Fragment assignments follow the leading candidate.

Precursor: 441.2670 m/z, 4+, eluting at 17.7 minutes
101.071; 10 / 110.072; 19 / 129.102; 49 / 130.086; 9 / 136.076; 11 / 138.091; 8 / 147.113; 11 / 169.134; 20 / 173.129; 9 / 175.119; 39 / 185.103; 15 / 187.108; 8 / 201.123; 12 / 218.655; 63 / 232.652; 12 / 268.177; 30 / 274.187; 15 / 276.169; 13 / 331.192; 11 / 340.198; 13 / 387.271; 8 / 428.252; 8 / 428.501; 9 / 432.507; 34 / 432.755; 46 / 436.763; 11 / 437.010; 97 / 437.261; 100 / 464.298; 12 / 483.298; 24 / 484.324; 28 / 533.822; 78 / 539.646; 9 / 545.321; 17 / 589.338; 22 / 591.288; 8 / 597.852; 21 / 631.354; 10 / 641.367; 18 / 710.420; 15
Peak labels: y1 +R 175.12; y2 +V 274.19; y3 +I 387.27; y4 +P 484.32; y6 +PE 710.42; y8++ +VR 483.30; y9++ +T 533.82; y10++ +Q 597.85; y11++ +S 641.37; y14+++ +RPV 545.32; y10-NH3++ 589.34; b2-NH3 268.18; b4-NH3 464.30; b4-NH3++ 232.65; b5-NH3++ 276.17; b6-NH3++ 340.20; b11-NH3++ 631.35; p-H2O++++ 436.76; p-NH3++++ 437.01; int TV-CO 173.13; int VS 187.11; int TV 201.12; immonium Q 101.07; p-NH3++++ M+1 437.26
Peptide matches:
* KRPVSQTVRPEPIVR	near certain
PTMs: none
Elemental formula: C77H136N26O21
Monoisotopic mass: 1761.0373 Da
Error: +0.9 ppm
Share of listed intensity explained: 65%
Bond coverage: 10 of 14
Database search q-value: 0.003
Species: Bacillus subtilis
Observed mass: 1761.039 Da
Order not fixed by the main ion series: R2-V4, V8-R9, P10-E11

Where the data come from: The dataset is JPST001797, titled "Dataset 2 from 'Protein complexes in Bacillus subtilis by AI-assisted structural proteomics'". The sample originates from Bacillus subtilis subsp. subtilis str. 168. For digestion, trypsin was used. Tandem mass spectra were obtained on Q Exactive HF.